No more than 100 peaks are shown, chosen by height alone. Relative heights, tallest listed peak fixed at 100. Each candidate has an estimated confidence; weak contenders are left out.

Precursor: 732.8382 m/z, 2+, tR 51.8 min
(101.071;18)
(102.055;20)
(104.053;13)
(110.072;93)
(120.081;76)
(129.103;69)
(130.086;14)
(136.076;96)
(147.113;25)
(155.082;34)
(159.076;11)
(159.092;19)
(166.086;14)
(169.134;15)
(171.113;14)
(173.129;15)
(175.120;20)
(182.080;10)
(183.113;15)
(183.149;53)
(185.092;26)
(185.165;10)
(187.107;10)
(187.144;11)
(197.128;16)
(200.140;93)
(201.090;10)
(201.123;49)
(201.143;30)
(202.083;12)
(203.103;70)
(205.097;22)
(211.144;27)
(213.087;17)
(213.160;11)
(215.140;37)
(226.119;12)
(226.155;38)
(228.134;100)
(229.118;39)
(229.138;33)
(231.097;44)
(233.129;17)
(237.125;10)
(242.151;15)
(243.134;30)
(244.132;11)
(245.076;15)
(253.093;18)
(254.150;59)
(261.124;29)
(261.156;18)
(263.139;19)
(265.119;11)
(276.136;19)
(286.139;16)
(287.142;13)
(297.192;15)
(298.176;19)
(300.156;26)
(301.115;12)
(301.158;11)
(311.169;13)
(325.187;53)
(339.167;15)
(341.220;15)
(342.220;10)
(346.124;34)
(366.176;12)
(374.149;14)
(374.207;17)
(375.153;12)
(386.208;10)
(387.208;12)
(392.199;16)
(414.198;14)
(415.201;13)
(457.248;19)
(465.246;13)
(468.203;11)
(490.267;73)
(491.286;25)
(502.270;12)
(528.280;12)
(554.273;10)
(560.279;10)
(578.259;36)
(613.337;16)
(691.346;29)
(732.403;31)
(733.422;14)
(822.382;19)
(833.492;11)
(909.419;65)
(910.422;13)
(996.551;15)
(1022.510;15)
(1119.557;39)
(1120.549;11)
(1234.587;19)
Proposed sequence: TEDPISMLGEMNK
Estimated probability: 0.99
Molecular formula: C60H101N15O23S2; Calculated monoisotopic mass: 1463.6636 Da; Protein match: 27S pre-rRNA (guanosine(2922)-2'-O)-methyltransferase (SPB1, P25582); Taxon: Saccharomyces cerevisiae; Observed mass: 1463.662 Da; Order not fixed by the main ion series: T1-E2, G9-E10
Peak identities: 102.055 immonium E; 104.053 immonium M; 129.103 y1-H2O; 130.086 y1-NH3; 147.113 y1; 203.103 a2; 213.087 b2-H2O; 231.097 b2; 244.132 y2-NH3; 261.156 y2; 298.176 internal PIS; 300.156 internal LGE; 301.158 internal LGE isotope; 346.124 b3; 392.199 y3; 560.279 y10^2; 578.259 y5; 691.346 y6; 822.382 y7; 909.419 y8; 910.422 y8 isotope; 1022.510 y9; 1119.557 y10; 1234.587 y11

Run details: Species of origin: Saccharomyces cerevisiae. Yeast grown in YPD to OD600 1.0; bead-beater lysis; anti-FLAG or IgG bead pull-down of tagged bait; on-bead reduction, alkylation, trypsin digestion; C18 desalting; nanoLC (PepMap C18, 70 min gradient) on Q Exactive HF, DDA; Proteome Discoverer search with phosphosites. Sample conditions: material: affinity-purified protein complexes from cell lysate; medium: YPD rich medium; time: grown to OD600 1.0; extract: anti-FLAG or IgG bead affinity purification, on-bead trypsin digest. Proteins were proteolysed with trypsin. The mass spectrometer used was Q Exactive HF, with HCD as the fragmentation method.